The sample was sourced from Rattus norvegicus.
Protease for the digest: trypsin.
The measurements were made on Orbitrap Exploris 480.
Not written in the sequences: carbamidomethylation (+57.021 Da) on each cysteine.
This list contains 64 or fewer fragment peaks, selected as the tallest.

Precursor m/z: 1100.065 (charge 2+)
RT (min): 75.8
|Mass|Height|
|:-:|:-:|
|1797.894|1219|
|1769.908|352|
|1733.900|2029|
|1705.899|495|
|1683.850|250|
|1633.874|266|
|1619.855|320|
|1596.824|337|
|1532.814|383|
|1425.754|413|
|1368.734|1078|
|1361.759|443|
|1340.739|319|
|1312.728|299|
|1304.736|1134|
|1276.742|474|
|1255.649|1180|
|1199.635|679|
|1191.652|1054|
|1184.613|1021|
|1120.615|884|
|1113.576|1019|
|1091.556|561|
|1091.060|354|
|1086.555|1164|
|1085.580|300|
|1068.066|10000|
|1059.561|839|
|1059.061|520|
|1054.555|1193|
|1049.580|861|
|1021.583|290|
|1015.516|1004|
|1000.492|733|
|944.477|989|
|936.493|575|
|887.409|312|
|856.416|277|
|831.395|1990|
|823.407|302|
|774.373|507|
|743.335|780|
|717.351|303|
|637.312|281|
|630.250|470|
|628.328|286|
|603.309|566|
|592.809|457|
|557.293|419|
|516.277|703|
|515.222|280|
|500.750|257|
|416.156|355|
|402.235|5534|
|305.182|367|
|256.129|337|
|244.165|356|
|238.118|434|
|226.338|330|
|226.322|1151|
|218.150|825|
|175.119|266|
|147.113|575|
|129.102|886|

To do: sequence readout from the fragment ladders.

Neutral mass 2198.115 Da (precursor m/z 1100.065, 2+).

y series | from C-terminus | start H2O + H+ (19.018):
y1 147.113: +128.095 = K
y2 218.150: +71.037 = A
y3 305.182: +87.032 = S
y4 402.235: +97.053 = P
y5 516.277: +114.042 = N
y6 603.309: +87.032 = S
y7 717.351: +114.042 = N
y8 774.373: +57.022 = G
y9 831.395: +57.022 = G
y10 944.477: +113.082 = L/I
y11 1015.516: +71.039 = A
y12 1086.555: +71.039 = A
y13 1199.635: +113.080 = L/I
y14 1312.728: +113.093 = L/I
From: last y ion; to: whole peptide (MH+); difference: 886.39 = residues left unassigned

Here is the b series, read from the N-terminus and starting from a proton (1.007):
b ion 637.312: +636.305 = residues left unassigned
b ion 887.409: +250.097 = possibly S + Y (order not shown)
b ion 1000.492: +113.083 = L/I
b ion 1113.576: +113.084 = L/I
b ion 1184.613: +71.037 = A
b ion 1255.649: +71.036 = A
b ion 1368.734: +113.085 = L/I
b ion 1425.754: +57.020 = G
b ion 1596.824: +171.070 = possibly G + N (order not shown)
b ion 1683.850: +87.026 = S
b ion 1797.894: +114.044 = N

These singly charged ions give only part of the sequence: [636.305][250.097]LLAALGGNSNPSAK. L = Leu or Ile.

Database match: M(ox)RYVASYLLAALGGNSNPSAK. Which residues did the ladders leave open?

Gap 636.305 -> M(ox)RYVA (636.305)
Gap 250.097 -> SY (250.095)
The peptide's calculated mass is 2198.115 Da.

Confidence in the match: confident, 99%
Fragment matches: 1068.066 [p-CH4SO²⁺], 402.235 [y4], 1733.900 [b17-CH4SO], 831.395 [y9], 1797.894 [b17], 1255.649 [b11], 1086.555 [y12], 1304.736 [b12-CH4SO], 1368.734 [b12], 1191.652 [b11-CH4SO], 1184.613 [b10], 1113.576 [b9], 1015.516 [y11], 944.477 [y10], 129.102 [y1-H2O], 1120.615 [b10-CH4SO], 1049.580 [b9-CH4SO], 218.150 [y2], 1000.492 [b8], 516.277 [y5], 1199.635 [y13], 147.113 [y1], 936.493 [b8-CH4SO], 603.309 [y6], 1091.556 [p-NH3²⁺], 774.373 [y8], 592.809 [b10²⁺], 1361.759 [b13-CH4SO], 238.118 [internal PSA-H2O], 1425.754 [b13], 1532.814 [b15-CH4SO], 305.182 [y3], 1091.060 [p-H2O²⁺], 1769.908 [a17], 1596.824 [b15], 256.129 [internal PSA], 1619.855 [b16-CH4SO], 1340.739 [a12], 887.409 [b7], 717.351 [y7], 823.407 [b7-CH4SO], 1085.580 [a9], 1312.728 [y14], 628.328 [b11²⁺], 637.312 [b5], 1683.850 [b16]